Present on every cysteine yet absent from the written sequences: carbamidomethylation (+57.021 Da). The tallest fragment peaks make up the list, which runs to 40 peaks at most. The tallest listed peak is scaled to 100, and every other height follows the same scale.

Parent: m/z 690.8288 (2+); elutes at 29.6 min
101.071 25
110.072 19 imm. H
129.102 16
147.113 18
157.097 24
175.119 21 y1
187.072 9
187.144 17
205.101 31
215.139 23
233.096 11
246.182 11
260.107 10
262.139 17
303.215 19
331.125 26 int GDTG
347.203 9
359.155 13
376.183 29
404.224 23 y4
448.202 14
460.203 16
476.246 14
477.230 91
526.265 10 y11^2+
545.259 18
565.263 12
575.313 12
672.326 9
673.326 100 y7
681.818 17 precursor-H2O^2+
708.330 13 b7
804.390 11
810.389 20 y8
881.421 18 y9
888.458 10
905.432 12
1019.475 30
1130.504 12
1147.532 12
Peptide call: EAEGLAHPGDTGAR
Certainty: 90%
Modified residues: none | Formula: C56H89N19O22 | Mass error: +0.1 ppm | Bonds covered: 6 of 13 | From protein: APC membrane recruitment protein 2 (AMER2, Q8N7J2) | Residues: 283-296 | Taxon: Homo sapiens | Measured neutral mass: 1379.643 Da
Probably mixed in: TMQNTNDVETAR, 2+, precursor 690.32. Ions: 233.096: b2; 347.203: y3; 476.246: y4; 575.313: y5; 905.432: y8; 1019.475: y9; 1147.532: y10

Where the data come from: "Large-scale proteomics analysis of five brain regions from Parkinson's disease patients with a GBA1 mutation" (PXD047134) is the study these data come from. The sample comes from Homo sapiens. Proteins were digested with trypsin. Fragmentation was carried out by HCD, with Q Exactive HF as the instrument.